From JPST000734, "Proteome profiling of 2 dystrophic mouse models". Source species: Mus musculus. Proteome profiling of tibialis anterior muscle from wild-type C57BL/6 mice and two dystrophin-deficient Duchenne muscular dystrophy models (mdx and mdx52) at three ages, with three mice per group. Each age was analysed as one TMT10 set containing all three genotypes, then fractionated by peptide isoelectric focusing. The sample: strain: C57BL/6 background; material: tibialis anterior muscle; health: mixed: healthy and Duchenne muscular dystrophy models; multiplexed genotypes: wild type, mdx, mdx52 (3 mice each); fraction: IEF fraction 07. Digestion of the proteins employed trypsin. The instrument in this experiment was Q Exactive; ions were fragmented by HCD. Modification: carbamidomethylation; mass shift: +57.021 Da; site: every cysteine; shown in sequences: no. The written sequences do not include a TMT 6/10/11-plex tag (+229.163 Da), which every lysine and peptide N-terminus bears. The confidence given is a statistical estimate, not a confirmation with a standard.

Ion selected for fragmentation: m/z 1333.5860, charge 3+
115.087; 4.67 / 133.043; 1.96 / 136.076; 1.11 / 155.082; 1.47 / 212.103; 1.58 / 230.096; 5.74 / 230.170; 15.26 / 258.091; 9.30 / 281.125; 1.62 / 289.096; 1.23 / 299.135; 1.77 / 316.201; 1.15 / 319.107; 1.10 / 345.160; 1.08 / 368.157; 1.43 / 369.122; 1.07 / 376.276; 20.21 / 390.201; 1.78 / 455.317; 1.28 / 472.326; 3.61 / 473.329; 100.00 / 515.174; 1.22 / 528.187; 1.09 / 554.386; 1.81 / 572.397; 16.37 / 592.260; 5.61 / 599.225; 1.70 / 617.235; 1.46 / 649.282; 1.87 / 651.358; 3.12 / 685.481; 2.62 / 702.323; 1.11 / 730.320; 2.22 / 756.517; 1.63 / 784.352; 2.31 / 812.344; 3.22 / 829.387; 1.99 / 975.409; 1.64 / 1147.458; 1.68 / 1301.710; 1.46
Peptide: CSDGYYGDSTLGTSSDCQPCPCPGGSSCAIVPK
Confidence in the match: 90%
Monoisotopic mass: 3997.7303 Da
Error: +1.5 ppm
Matched intensity: 90%
Cleavages seen: 12 of 32
From protein: Laminin subunit gamma-1 (Lamc1, P02468)
Location: 752-784
Organism: Mus musculus
Observed mass: 3997.736 Da
Stretches of unproven order: S2-D3, G7-D8, S9-C22, P23-C28
Peak identities:
115.087; 4.67 "n/a" / 133.043; 1.96 "imm. C(cam)" / 136.076; 1.11 "imm. Y" / 155.082; 1.47 "int(PG)" / 212.103; 1.58 "int(PGG)" / 230.096; 5.74 "int(PC-28)" / 230.170; 15.26 "whole tag" / 258.091; 9.30 "int(PC)" / 281.125; 1.62 "n/a" / 289.096; 1.23 "int(CQ)" / 299.135; 1.77 "int(PGGS)" / 316.201; 1.15 "n/a" / 319.107; 1.10 "int(SCA)" / 345.160; 1.08 "int(CAI)" / 368.157; 1.43 "n/a" / 369.122; 1.07 "n/a" / 376.276; 20.21 "y1" / 390.201; 1.78 "b1" / 455.317; 1.28 "y2-18" / 472.326; 3.61 "n/a" / 473.329; 100.00 "y2" / 515.174; 1.22 "int(PCPC)" / 528.187; 1.09 "n/a" / 554.386; 1.81 "y3-18" / 572.397; 16.37 "y3" / 592.260; 5.61 "b3" / 599.225; 1.70 "n/a" / 617.235; 1.46 "n/a" / 649.282; 1.87 "b4" / 651.358; 3.12 "y11^2+" / 685.481; 2.62 "y4" / 702.323; 1.11 "n/a" / 730.320; 2.22 "n/a" / 756.517; 1.63 "y5" / 784.352; 2.31 "a5" / 812.344; 3.22 "b5" / 829.387; 1.99 "n/a" / 975.409; 1.64 "b6" / 1147.458; 1.68 "b8" / 1301.710; 1.46 "y11"